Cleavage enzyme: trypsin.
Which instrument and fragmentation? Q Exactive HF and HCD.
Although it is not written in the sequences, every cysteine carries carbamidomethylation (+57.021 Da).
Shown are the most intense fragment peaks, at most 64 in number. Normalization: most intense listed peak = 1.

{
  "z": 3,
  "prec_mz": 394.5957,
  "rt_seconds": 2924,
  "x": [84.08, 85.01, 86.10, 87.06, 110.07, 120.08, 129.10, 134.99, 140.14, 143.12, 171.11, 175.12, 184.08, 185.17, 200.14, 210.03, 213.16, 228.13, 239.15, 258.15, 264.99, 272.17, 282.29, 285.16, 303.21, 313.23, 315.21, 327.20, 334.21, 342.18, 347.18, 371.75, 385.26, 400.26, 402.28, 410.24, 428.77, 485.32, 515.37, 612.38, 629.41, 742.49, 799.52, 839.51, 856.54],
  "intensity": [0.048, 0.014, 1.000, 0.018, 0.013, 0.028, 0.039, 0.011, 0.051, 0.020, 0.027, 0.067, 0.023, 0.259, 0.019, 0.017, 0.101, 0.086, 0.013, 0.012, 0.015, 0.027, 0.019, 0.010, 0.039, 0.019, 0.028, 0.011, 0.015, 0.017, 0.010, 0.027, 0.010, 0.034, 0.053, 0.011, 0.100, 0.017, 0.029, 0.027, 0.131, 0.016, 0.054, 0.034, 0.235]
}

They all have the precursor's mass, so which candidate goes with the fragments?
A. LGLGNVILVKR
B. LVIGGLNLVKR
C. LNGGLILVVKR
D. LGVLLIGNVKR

The peptide is LVIGGLNLVKR (B). Counting the matched b and y ions gives 5 for A, 14 for B, 6 for C and 6 for D.

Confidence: 0.99
Matched peaks: K-17 immonium = 84.08, L/I immonium = 86.10, N immonium = 87.06, internal IG-28 = 143.12, internal IG = 171.11, y1 = 175.12, a2 = 185.17, internal LN-28 = 200.14, b2 = 213.16, internal LN = 228.13, internal GLN = 285.16, y2 = 303.21, y5^2 = 315.21, internal NLV = 327.20, internal GGLN = 342.18, y6^2 = 371.75, y3-17 = 385.26, y7^2 = 400.26, y3 = 402.28, y8^2 = 428.77, y9^2 = 485.32, y4 = 515.37, y5-17 = 612.38, y5 = 629.41, y6 = 742.49, y7 = 799.52, y8-17 = 839.51, y8 = 856.54